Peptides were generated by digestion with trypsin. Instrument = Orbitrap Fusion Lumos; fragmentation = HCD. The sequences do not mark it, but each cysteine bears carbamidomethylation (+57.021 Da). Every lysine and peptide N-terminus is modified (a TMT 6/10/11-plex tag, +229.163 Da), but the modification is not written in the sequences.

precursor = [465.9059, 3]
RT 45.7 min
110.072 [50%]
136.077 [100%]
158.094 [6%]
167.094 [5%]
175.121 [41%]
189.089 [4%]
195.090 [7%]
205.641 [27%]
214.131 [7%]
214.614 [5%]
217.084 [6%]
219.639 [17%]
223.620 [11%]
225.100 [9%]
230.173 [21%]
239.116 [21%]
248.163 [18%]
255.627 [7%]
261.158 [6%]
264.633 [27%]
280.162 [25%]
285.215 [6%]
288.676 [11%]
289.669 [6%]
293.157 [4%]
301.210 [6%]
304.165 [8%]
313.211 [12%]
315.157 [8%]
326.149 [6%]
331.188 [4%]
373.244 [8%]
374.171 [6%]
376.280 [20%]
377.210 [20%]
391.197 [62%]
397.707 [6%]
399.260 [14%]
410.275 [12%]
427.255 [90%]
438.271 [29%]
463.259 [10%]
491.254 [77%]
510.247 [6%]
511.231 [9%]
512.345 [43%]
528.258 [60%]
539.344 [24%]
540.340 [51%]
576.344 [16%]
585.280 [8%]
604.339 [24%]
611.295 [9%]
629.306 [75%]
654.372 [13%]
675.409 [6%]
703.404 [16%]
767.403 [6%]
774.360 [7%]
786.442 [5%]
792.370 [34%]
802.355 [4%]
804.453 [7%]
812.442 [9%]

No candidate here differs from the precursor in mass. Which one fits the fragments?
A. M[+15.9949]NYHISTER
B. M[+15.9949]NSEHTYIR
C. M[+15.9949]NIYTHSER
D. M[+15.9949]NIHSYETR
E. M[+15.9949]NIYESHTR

Answer: C
How many b and y ions does each candidate match? 6 for A, 5 for B, 13 for C, 7 for D and 10 for E.

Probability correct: 0.99
Peak identities: {"imm. H": 110.072, "imm. Y": 136.077, "y1-NH3+": 158.094, "y1+": 175.121, "SE-CO internal": 189.089, "SE internal": 217.084, "HS internal": 225.100, "cleaved tag": 230.173, "TH internal": 239.116, "y4-H2O++": 255.627, "y4++": 264.633, "y2+": 304.165, "y5++": 315.157, "THS internal": 326.149, "y3-NH3+": 374.171, "b1+": 377.210, "y3+": 391.197, "b2-CH4SO+": 427.255, "a2+": 463.259, "b2+": 491.254, "y4-H2O+": 510.247, "y4-NH3+": 511.231, "y4+": 528.258, "b3-CH4SO+": 540.340, "a3+": 576.344, "b3+": 604.339, "b8++": 611.295, "y5+": 629.306, "b4-CH4SO+": 703.404, "b4+": 767.403, "y6-H2O+": 774.360, "y6+": 792.370, "b5-CH4SO+": 804.453}